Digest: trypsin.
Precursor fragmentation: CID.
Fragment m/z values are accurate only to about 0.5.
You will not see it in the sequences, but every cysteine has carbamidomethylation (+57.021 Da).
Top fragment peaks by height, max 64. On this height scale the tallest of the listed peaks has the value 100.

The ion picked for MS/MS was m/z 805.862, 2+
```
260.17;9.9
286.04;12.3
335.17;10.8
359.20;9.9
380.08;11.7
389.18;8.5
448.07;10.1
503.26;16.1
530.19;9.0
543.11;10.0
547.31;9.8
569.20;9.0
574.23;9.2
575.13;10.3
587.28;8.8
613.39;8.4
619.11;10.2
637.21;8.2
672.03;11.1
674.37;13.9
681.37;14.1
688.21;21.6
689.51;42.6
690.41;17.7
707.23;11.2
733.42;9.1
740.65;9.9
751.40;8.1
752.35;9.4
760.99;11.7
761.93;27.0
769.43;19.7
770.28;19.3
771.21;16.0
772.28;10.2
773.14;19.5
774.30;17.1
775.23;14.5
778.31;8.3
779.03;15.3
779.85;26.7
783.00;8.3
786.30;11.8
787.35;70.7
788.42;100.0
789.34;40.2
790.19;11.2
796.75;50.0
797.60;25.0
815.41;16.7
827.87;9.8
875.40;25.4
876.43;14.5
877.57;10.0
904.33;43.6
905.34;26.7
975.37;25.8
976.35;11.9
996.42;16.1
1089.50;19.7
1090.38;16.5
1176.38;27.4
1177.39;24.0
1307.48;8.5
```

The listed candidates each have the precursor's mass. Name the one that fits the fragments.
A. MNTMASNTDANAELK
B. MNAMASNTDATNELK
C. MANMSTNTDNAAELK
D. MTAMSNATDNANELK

D, i.e. MTAMSNATDNANELK. Matched b and y ion counts: 5 for A, 6 for B, 5 for C and 13 for D.

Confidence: 0.99
Annotated peaks: 260.17 [y2+]; 286.04 [b3-H2O+]; 389.18 [y3+]; 503.26 [y4+]; 574.23 [y5+]; 619.11 [b6-NH3+]; 688.21 [y6+]; 689.51 [y13++]; 707.23 [b7+]; 786.30 [y7-NH3+]; 796.75 [parent-H2O++]; 904.33 [y8+]; 975.37 [y9+]; 976.35 [y9+ isotope]; 1089.50 [y10+]; 1176.38 [y11+]; 1177.39 [y11+ isotope]; 1307.48 [y12+]